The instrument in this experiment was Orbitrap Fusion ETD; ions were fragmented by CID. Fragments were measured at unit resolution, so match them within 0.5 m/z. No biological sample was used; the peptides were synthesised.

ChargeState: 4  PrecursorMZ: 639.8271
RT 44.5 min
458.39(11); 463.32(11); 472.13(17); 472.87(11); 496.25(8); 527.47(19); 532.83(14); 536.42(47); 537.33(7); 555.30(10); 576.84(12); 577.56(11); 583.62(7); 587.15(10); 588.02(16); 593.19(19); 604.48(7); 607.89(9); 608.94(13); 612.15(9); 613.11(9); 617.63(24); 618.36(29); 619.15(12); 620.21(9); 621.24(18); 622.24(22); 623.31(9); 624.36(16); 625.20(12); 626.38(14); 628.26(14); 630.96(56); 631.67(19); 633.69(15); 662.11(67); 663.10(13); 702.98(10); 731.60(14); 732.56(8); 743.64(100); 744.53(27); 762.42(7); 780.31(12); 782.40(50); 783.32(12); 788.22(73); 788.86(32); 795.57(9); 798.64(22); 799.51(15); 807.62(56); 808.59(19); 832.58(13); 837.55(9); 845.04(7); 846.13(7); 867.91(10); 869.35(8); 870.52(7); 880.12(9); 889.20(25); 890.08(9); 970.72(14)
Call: GHPHTSYYQYGLGILALC(+57.02)LHQK 0.99
Modifications: carbamidomethylation on C18 | Calculated mass: 2555.2743 Da | Precursor error: +1.9 ppm | Share of listed intensity explained: 38% | Bonds covered: 10 of 21 | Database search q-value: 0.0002 | Order not shown by the fragments: G1-S6, L17-K22
Assigned peaks: 869.35 is y7 | 633.69 is y11++ | 662.11 is y12++ | 743.64 is y13++ | 807.62 is y14++ | 889.20 is y15++ | 970.72 is y16++ | 780.31 is b7 | 536.42 is b9++ | 702.98 is b12++ | 731.60 is b13++ | 880.12 is b16++ | 762.42 is b7-H2O | 788.22 is b14++ or y20+++